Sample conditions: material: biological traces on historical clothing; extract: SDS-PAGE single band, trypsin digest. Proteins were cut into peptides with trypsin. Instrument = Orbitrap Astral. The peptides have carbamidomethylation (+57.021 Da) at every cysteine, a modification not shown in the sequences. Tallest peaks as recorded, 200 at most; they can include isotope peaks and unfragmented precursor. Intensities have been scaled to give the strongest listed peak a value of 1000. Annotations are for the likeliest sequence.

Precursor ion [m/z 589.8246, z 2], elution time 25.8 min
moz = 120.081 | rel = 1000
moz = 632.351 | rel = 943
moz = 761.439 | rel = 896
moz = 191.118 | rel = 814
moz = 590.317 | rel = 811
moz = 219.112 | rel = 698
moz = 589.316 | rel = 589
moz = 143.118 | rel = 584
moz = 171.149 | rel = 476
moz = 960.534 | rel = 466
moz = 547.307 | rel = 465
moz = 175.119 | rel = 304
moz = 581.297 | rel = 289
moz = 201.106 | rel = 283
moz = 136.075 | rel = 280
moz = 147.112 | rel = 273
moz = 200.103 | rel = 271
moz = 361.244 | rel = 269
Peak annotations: imm. F at 120.081, y1 at 147.112, a2 at 191.118, int(AQ) at 200.103, b2 at 219.112, y3 at 361.244, y5 at 547.307, y7 at 761.439, y9 at 960.534
Shortlist:
  AFAQTIADTLK [99%]
Mods: none
Calculated monoisotopic mass: 1177.6343 Da
Mass error: +0.3 ppm
Matched intensity: 53%
Cleavages seen: 5 of 10
Residues the ladder does not order: A1-F2, A3-Q4, T5-I6, A7-D8, T9-L10